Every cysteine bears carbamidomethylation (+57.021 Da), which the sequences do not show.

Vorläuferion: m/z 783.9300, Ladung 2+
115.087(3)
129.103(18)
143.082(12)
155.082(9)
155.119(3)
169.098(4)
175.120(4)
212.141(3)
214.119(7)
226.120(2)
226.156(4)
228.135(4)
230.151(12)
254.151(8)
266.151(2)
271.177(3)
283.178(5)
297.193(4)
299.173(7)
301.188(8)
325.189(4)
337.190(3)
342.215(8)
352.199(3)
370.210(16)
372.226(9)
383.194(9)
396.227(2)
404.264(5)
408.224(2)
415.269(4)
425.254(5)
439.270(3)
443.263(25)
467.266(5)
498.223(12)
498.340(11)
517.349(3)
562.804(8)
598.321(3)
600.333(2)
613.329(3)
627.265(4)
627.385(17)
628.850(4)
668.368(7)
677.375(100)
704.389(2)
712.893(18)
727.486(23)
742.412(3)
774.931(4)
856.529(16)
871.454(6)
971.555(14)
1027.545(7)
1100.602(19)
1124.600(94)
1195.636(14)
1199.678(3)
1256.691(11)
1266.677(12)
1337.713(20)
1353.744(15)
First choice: TKAAAPGVEDEPLLR
Match probability: 0.99
Other candidates: none
Mods: none
Molecular formula: C68H115N19O23
Calculated mass: 1565.8413 Da
Protein match: Ribonucleoside-diphosphate reductase subunit M2 (RRM2, P31350)
Position in protein: 60-74
Peak assignments:
1124.600 y10+
443.263 b5+
1337.713 y13+
627.385 y5+
1195.636 y11+
143.082 AA internal
230.151 b2+
1266.677 y12+
498.223 PGVED internal
498.340 y4+
372.226 b4+
383.194 PGVE internal
155.082 PG internal
562.804 y10++
342.215 KAAA internal
254.151 PGV internal
301.188 b3+
299.173 b7++
1027.545 y9+
214.119 AAA internal
871.454 y7+
425.254 b5-H2O+
283.178 b3-H2O+
415.269 a5+
627.265 PGVEDE internal
169.098 AP internal
175.120 y1+
325.189 APGV internal
774.931 p-H2O++
742.412 y6+
212.141 b2-H2O+
598.321 y11++
271.177 y2-NH3+
115.087 AA-CO internal
226.120 APG internal

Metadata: Species: Homo sapiens. Proteolytic enzyme: trypsin. Frag. method: HCD.